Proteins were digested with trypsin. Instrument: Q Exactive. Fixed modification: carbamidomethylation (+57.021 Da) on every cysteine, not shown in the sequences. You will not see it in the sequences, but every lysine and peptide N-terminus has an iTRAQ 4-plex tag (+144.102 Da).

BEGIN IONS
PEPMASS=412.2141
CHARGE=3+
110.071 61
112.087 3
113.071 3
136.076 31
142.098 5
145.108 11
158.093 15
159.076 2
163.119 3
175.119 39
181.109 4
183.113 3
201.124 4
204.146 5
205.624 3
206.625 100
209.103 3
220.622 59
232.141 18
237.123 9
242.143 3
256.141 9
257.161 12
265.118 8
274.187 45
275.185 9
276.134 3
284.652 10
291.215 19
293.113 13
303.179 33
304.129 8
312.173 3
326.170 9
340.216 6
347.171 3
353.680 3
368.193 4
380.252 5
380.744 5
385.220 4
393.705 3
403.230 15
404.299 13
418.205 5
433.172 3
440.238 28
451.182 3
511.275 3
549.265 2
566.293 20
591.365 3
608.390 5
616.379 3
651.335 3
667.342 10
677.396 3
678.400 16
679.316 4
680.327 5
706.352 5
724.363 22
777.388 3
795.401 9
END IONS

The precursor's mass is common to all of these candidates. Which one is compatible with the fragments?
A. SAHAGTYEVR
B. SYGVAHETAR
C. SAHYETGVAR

Answer: A

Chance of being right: 99%
Peaks accounted for: 175.119 = y1, 274.187 = y2, 403.230 = y3, 566.293 = y4, 667.342 = y5, 724.363 = y6, 795.401 = y7, 232.141 = b1, 303.179 = b2, 440.238 = b3, 220.622 = b3^2+, 511.275 = b4, 256.141 = b4^2+, 284.652 = b5^2+, 158.093 = y1-17, 257.161 = y2-17, 385.220 = y3-18, 549.265 = y4-17, 706.352 = y6-18, 353.680 = y6-18^2+, 777.388 = y7-18, 651.335 = b6-18, 326.170 = b6-18^2+, 204.146 = a1, 275.185 = a2, 159.076 = int(GT), 181.109 = int(AH-28), 209.103 = int(AH), 237.123 = int(TY-28), 265.118 = int(TY), 293.113 = int(YE), 451.182 = int(GTYE), 110.071 = H immonium, 112.087 = R-17 immonium, 136.076 = Y immonium, 145.108 = whole tag